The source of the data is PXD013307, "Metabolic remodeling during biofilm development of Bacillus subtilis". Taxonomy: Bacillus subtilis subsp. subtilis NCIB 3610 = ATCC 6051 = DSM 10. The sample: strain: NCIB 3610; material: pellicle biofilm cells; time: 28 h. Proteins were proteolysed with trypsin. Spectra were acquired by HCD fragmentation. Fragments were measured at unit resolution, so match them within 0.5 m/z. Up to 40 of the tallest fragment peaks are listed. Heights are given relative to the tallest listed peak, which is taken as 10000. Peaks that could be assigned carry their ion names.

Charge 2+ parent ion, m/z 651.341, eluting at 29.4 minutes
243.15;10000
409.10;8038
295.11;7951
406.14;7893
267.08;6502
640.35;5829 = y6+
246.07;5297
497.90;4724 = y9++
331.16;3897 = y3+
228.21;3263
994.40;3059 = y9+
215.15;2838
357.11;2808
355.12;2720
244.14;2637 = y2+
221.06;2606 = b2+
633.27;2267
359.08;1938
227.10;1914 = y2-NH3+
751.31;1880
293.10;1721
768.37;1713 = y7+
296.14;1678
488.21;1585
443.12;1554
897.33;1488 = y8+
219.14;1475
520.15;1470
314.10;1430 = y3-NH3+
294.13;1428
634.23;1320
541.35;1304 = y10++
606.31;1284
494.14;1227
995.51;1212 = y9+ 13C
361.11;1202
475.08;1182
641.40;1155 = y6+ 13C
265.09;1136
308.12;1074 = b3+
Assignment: GYSPEQPIVSPK (prob. 99%)
PTMs: none | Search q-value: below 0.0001 | Protein match: CdaA regulatory protein CdaR (cdaR, O34659) | Protein positions: 158-169 | Residues whose order the peaks leave open: G1-Y2, P7-V9, P11-K12